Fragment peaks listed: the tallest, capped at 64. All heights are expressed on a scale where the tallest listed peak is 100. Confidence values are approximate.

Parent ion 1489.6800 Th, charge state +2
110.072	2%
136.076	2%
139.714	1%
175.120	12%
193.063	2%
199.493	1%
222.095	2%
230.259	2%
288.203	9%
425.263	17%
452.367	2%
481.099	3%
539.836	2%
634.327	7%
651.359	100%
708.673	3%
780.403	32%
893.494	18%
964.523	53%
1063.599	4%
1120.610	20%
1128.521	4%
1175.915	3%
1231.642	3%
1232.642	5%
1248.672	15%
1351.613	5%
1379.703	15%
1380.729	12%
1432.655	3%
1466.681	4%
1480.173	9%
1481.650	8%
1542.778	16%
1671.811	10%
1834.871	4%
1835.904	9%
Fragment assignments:
175.120: y1
288.203: y2
425.263: y3
651.359: y5
780.403: y6
893.494: y7
964.523: y8
1063.599: y9
1120.610: y10
1248.672: y11
1379.703: y12
1542.778: y13
1671.811: y14
1834.871: y15
634.327: y5-NH3
1231.642: y11-NH3
110.072: immonium H
136.076: immonium Y
Hits:
#1 YC[Carbamidomethyl]TFQNGLC[Carbamidomethyl]YEYMQGVALEPEHIR (prob. 0.99)
Modifications: carbamidomethylation on C2 and carbamidomethylation on C9
Precursor mass error: +8.6 ppm
Share of listed intensity explained: 81%
Bonds covered: 14 of 23
Protein: Ethanolamine kinase 2 (ETNK2, Q9NVF9)
Protein positions: 144-167
Protein's organism: Homo sapiens
Observed mass: 2977.345 Da

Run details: The sample was prepared from Homo sapiens. MS2 fragmentation method: HCD.